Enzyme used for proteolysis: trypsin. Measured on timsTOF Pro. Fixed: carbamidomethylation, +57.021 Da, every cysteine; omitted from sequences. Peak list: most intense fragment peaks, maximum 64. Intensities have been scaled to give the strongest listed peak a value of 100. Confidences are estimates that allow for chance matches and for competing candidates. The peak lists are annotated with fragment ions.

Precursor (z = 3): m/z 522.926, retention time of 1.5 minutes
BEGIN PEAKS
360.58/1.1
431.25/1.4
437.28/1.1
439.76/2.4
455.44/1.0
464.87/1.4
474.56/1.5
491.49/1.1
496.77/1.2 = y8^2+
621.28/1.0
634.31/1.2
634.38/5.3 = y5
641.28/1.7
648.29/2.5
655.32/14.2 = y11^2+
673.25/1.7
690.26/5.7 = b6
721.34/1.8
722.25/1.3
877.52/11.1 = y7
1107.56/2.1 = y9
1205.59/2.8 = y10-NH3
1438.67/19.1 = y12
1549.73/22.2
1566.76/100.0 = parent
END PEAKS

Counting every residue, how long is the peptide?
It contains 13 residues.

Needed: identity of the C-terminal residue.
Lysine, written K.

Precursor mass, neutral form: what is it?
1565.756 Da, i.e. (m/z − 1.00728) × 3.

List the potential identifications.
KESDDDSRPPHRK
Conf.: 0.99
Other candidates: none

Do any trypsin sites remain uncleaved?
2 altogether: after K1 and R12.

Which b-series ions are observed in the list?
b6.

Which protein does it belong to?
Microtubule cross-linking factor 3 (Mtcl3, Q6NZL0), residues 758 to 770.